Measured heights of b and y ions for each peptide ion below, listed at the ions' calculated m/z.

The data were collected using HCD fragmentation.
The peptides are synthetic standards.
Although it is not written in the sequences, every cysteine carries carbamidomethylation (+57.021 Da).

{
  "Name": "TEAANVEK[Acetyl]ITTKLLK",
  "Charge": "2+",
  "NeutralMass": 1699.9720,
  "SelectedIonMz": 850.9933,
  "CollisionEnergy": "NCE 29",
  "mz_values": [1115.703,735.948,231.098,302.135,1328.815,700.430,703.471,816.555,1214.772,986.661,147.113,260.197,586.283,664.911,373.172,487.215,373.281,602.424,1470.889,1399.852,885.431,998.515,607.890,501.376,721.398,800.469],
  "intensity_values": [100,82,56,56,42,41,40,34,34,33,31,26,26,24,20,20,17,17,16,14,11,7,6,5,5,5],
  "ann": ["y9","y13^2","b2","b3","y11","y12^2","y6","y7","y10","y8","y1","y2","b6","y11^2","b4","b5","y3","y5","y13","y12","b8","b9","y10^2","y4","b13^2","y14^2"]
}

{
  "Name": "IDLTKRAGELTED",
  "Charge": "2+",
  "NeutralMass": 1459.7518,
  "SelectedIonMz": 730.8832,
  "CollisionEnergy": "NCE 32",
  "mz_values": [616.828,229.118,984.547,664.364,674.341,1097.631,1119.564,1018.516,890.421,364.135,599.843,342.202,492.777,549.319,1232.648,263.087,1198.679,1347.675,560.286,727.446,134.045,443.250,855.505,477.219,509.762,798.483],
  "intensity_values": [100,86,85,64,62,56,56,38,36,34,33,29,29,26,22,19,19,18,16,15,12,11,9,7,7,7],
  "ann": ["y11^2","b2","b9","b12^2","y12^2","b10","y10","y9","y8","y3","b11^2","b3","b9^2","b10^2","y11","y2","b11","y12","y10^2","b6","y1","b4","b8","y4","y9^2","b7"]
}

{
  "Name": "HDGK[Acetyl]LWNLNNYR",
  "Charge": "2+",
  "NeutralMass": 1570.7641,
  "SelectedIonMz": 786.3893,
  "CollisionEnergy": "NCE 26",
  "mz_values": [1319.686,253.093,979.474,1092.558,593.304,480.220,1434.712,793.395,779.383,566.268,679.352,1262.664,175.119,452.225,1006.510,310.115,338.182,717.860,893.426,1234.596,1397.660],
  "intensity_values": [100,94,85,66,64,51,49,44,33,20,20,13,12,12,10,6,5,5,5,4,4],
  "ann": ["y10","b2","y7","y8","b5","b4","y11","y6","b6","y4","y5","y9","y1","y3","b8","b3","y2","y11^2","b7","b10","b11"]
}